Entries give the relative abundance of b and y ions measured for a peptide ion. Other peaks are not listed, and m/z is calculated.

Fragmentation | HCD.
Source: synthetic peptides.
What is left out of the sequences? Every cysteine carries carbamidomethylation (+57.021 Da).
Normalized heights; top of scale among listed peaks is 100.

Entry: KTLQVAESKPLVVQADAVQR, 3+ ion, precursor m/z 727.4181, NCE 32
picco 175.119: 10 y1
picco 230.150: 9 b2
picco 303.178: 6 y2
picco 343.234: 4 b3
picco 394.206: 3 y7++
picco 402.246: 4 y3
picco 471.293: 6 b4
picco 473.283: 40 y4
picco 493.287: 3 b9++
picco 541.814: 7 b10++
picco 570.361: 20 b5
picco 588.310: 29 y5
picco 598.356: 31 b11++
picco 641.398: 10 b6
picco 647.890: 9 b12++
picco 659.347: 56 y6
picco 662.391: 9 y12++
picco 697.424: 10 b13++
picco 705.907: 7 y13++
picco 770.441: 26 b7
picco 787.406: 89 y7
picco 805.947: 24 y15++
picco 854.486: 4 b16++
picco 855.481: 14 y16++
picco 857.473: 17 b8
picco 886.474: 100 y8
picco 919.510: 9 y17++
picco 976.052: 11 y18++
picco 985.543: 69 y9
picco 1026.576: 13 y19++
picco 1098.627: 16 y10
picco 1195.679: 73 y11
picco 1294.773: 4 b12
picco 1323.774: 4 y12
picco 1393.841: 1 b13
picco 1410.806: 3 y13
picco 1610.886: 1 y15

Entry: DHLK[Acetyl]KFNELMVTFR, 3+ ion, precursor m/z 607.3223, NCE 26
picco 175.119: 10 y1
picco 253.093: 57 b2
picco 322.187: 2 y2
picco 366.177: 17 b3
picco 423.235: 24 y3
picco 463.248: 5 b7++
picco 505.260: 10 y8++
picco 522.303: 73 y4
picco 527.769: 24 b8++
picco 536.283: 21 b4
picco 584.311: 33 b9++
picco 642.842: 18 y10++
picco 649.832: 15 b10++
picco 653.344: 100 y5
picco 664.378: 5 b5
picco 727.895: 46 y11++
picco 766.428: 40 y6
picco 784.437: 82 y12++
picco 895.471: 78 y7
picco 1009.514: 13 y8
picco 1054.532: 5 b8
picco 1156.582: 8 y9

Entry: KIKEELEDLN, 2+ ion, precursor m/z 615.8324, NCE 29
picco 133.061: 91 y1
picco 242.186: 10 b2
picco 246.145: 34 y2
picco 361.172: 6 y3
picco 370.281: 7 b3
picco 371.229: 4 b6++
picco 435.750: 8 b7++
picco 490.214: 4 y4
picco 493.264: 100 b8++
picco 499.324: 5 b4
picco 549.806: 44 b9++
picco 603.298: 2 y5
picco 628.366: 11 b5
picco 741.451: 20 b6
picco 870.493: 27 b7
picco 985.520: 76 b8
picco 989.479: 13 y8
picco 1098.604: 49 b9
picco 1102.563: 6 y9

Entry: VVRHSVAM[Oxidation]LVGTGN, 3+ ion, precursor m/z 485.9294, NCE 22
picco 133.061: 100 y1
picco 190.082: 52 y2
picco 290.172: 1 b5++
picco 291.130: 10 y3
picco 339.706: 4 b6++
picco 348.151: 13 y4
picco 375.224: 4 b7++
picco 447.220: 3 y5
picco 448.742: 36 b8++
picco 492.304: 3 b4
picco 505.284: 80 b9++
picco 554.818: 83 b10++
picco 583.329: 59 b11++
picco 633.853: 46 b12++
picco 662.364: 53 b13++
picco 678.405: 2 b6
picco 749.442: 2 b7
picco 896.477: 2 b8
picco 1009.561: 2 b9

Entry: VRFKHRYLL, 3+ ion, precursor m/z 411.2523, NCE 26
picco 132.102: 51 y1
picco 245.186: 8 y2
picco 256.177: 10 b2
picco 266.174: 10 b4++
picco 334.703: 6 b5++
picco 351.208: 61 y5++
picco 403.245: 6 b3
picco 412.754: 29 b6++
picco 488.790: 5 y7++
picco 494.285: 35 b7++
picco 531.340: 45 b4
picco 550.827: 100 b8++
picco 564.350: 39 y4
picco 566.841: 10 y8++
picco 701.409: 41 y5

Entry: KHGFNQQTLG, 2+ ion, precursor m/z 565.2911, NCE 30
picco 189.123: 43 y2
picco 266.161: 27 b2
picco 290.171: 9 y3
picco 356.680: 15 b6++
picco 420.709: 42 b7++
picco 470.251: 9 b4
picco 471.233: 100 b8++
picco 527.775: 26 b9++
picco 712.353: 21 b6
picco 840.411: 35 b7
picco 941.459: 52 b8

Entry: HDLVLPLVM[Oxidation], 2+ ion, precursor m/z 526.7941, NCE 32
picco 166.053: 100 y1
picco 253.093: 15 b2
picco 265.122: 51 y2
picco 289.668: 1 b5++
picco 338.195: 12 b6++
picco 366.177: 18 b3
picco 378.206: 2 y3
picco 465.246: 43 b4
picco 475.258: 18 y4
picco 578.330: 69 b5
picco 588.343: 1 y5
picco 675.382: 13 b6
picco 788.466: 28 b7
picco 887.535: 6 b8